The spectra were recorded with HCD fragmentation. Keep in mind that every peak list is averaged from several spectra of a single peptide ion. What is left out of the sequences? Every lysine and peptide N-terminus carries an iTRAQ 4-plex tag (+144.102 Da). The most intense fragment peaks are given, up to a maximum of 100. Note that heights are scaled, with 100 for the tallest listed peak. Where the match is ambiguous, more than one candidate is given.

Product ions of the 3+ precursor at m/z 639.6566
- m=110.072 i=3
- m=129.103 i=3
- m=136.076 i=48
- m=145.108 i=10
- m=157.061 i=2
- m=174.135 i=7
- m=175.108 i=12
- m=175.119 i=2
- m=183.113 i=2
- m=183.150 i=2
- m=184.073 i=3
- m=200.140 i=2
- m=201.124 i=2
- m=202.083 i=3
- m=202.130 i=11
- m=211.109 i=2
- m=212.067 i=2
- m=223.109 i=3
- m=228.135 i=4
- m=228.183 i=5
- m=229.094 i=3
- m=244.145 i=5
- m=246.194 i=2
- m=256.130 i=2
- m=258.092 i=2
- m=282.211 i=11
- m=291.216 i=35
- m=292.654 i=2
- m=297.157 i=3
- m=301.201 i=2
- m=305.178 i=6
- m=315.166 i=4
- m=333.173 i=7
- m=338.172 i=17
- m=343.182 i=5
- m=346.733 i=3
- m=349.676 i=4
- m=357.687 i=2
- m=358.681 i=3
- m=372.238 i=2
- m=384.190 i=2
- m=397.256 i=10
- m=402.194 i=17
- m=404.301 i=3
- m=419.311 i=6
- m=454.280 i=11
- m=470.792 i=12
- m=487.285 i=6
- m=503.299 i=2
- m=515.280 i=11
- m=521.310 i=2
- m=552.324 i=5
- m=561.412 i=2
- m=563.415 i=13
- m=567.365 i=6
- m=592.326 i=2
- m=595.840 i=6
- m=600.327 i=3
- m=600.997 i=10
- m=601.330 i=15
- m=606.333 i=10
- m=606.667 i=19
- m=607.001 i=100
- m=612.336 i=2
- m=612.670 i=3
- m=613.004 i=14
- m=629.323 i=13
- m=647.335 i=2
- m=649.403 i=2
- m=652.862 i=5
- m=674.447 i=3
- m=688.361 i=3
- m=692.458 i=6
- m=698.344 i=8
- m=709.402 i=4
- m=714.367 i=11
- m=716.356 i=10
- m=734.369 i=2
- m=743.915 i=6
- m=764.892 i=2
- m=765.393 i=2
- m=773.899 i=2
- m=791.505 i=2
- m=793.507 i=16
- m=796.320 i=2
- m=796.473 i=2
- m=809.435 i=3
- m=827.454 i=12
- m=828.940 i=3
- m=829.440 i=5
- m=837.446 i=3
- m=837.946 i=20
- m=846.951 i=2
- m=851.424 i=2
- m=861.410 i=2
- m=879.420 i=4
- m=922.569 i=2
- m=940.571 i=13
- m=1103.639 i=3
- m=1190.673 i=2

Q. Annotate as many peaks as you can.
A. 291.22 (y1 +K); 563.42 (y2 +K); 282.21 (y2(2+)); 692.46 (y3 +E); 346.73 (y3(2+)); 793.51 (y4 +T); 397.26 (y4(2+)); 940.57 (y5 +F); 470.79 (y5(2+)); 1103.64 (y6 +Y); 552.32 (y6(2+)); 1190.67 (y7 +S); 595.84 (y7(2+)); 652.86 (y8(2+) +N); 709.40 (y9(2+) +L); 202.13 (b1 +G); 333.17 (b2 +M); 674.45 (y3-H2O); 922.57 (y5-H2O); 743.92 (y10-H3PO4(2+)); 809.44 (y11-H3PO4(2+)); 315.17 (b2-H2O); 402.19 (b3-H3PO4); 515.28 (b4-H3PO4); 629.32 (b5-H3PO4); 716.36 (b6-H3PO4); 796.32 (b6-H2O); 879.42 (b7-H3PO4); 764.89 (b11-H3PO4(2+)); 174.14 (a1); 305.18 (a2); 607.00 (precursor-H3PO4(3+)); 184.07 (int(NS-H2O)); 200.14 (int(LN-CO)); 202.08 (int(NS)); 228.14 (int(LN)); 503.30 (int(TEK)); 136.08 (Imm-Y); 145.11 (cleaved tag); 765.39 (b11-H3PO4(2+) M+1)

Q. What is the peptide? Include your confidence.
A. GMS[Phospho]LNSYFTEKK
How sure: firm